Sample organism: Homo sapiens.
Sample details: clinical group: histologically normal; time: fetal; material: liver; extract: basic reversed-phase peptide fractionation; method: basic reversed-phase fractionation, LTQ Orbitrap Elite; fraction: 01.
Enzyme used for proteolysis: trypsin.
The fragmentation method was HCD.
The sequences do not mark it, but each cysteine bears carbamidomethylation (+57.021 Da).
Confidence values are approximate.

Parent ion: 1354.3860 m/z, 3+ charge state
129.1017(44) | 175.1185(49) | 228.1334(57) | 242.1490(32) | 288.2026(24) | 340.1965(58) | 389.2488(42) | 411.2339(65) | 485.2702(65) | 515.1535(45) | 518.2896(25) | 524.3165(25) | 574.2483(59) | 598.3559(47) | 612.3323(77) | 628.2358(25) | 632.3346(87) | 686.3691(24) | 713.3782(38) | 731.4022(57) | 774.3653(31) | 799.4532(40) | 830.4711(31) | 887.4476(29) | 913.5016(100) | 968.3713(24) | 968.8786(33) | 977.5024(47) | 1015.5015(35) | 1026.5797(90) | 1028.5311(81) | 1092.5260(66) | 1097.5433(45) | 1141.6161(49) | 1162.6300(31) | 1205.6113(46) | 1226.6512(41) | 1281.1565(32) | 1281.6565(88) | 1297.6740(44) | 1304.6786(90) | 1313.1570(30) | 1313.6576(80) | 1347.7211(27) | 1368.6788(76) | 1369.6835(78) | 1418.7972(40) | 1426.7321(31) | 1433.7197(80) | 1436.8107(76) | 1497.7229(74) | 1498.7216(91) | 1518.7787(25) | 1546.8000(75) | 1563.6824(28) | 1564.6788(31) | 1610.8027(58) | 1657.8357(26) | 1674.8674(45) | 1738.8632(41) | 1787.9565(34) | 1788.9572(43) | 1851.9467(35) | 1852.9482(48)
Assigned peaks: 913.5016 b8, 1498.7216 y12 isotope, 1026.5797 b9, 1304.6786 y11-CH4SO, 1281.6565 y22-CH4SO²⁺ isotope, 632.3346 y5, 1028.5311 y9-CH4SO, 1433.7197 y12-CH4SO, 1313.6576 y22²⁺ isotope, 1369.6835 y11 isotope, 1368.6788 y11, 1436.8107 b13, 1546.8000 y13-CH4SO, 1497.7229 y12, 1092.5260 y9, 485.2702 b4, 411.2339 PNKA internal, 574.2483 PPTYD internal, 340.1965 PNK internal, 1610.8027 y13, 731.4022 y6, 228.1334 b2, 175.1185 y1, 1141.6161 y10-CH4SO, 1852.9482 y15 isotope, 977.5024 y8, 598.3559 b5, 1205.6113 y10, 1674.8674 y29²⁺, 1788.9572 y15-CH4SO isotope, 389.2488 y3, 1738.8632 y14, 1418.7972 b13-H2O, 713.3782 b6, 1851.9467 y15, 1787.9565 y15-CH4SO, 1281.1565 y22-CH4SO²⁺, 242.1490 LQ internal, 830.4711 y7, 1313.1570 y22²⁺, 518.2896 y4, 288.2026 y2
Likeliest peptide: VQKEIDTVLPNKAPPTYDTVLQLEYLDM[Oxidation]VVNETLR (0.90)
Modifications: oxidation on M28
Elemental formula: C181H294N44O59S
Monoisotopic mass: 4060.1078 Da
Error: +7.0 ppm
Intensity explained: 76%
Observed mass: 4060.136 Da
Stretches of unproven order: V1-Q2, K3-E4, T7-V8, P10-A13, P14-V20